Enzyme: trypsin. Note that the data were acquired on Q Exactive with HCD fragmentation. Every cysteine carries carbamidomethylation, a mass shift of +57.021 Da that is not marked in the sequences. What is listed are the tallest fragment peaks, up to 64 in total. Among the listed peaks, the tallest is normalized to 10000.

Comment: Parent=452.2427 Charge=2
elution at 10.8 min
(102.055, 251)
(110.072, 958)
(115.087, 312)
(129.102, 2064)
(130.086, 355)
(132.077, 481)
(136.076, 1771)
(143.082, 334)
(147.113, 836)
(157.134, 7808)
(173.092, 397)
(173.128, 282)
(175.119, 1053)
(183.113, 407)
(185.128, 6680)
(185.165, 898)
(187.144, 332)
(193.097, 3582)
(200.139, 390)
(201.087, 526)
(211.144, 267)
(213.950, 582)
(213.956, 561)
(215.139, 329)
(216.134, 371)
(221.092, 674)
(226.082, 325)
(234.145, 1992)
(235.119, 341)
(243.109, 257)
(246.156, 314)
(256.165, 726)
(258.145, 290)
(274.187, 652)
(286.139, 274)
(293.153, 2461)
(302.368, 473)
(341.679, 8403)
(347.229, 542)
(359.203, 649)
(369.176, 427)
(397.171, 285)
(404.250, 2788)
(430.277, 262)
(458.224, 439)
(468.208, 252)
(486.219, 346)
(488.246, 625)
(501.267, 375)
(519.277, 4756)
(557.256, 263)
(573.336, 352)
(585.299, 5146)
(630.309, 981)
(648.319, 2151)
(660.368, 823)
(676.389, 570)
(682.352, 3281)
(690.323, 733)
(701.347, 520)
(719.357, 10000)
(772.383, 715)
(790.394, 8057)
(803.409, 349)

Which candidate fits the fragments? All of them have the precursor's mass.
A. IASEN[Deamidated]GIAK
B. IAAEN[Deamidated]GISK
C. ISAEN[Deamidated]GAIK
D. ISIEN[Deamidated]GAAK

Choose B, IAAEN[Deamidated]GISK.

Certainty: very strong, 99%
Peak assignments: 102.055 -> imm. E; 115.087 -> internal AA-CO; 129.102 -> y1-H2O; 130.086 -> y1-NH3; 143.082 -> internal AA; 147.113 -> y1; 157.134 -> a2; 173.092 -> internal AE-CO; 185.128 -> b2; 201.087 -> internal AE; 216.134 -> y2-H2O; 234.145 -> y2; 256.165 -> b3; 258.145 -> internal GIS; 286.139 -> internal N[Deamidated]GI; 347.229 -> y3; 404.250 -> y4; 501.267 -> y5-H2O; 519.277 -> y5; 557.256 -> b6; 630.309 -> y6-H2O; 648.319 -> y6; 701.347 -> y7-H2O; 719.357 -> y7; 772.383 -> y8-H2O; 790.394 -> y8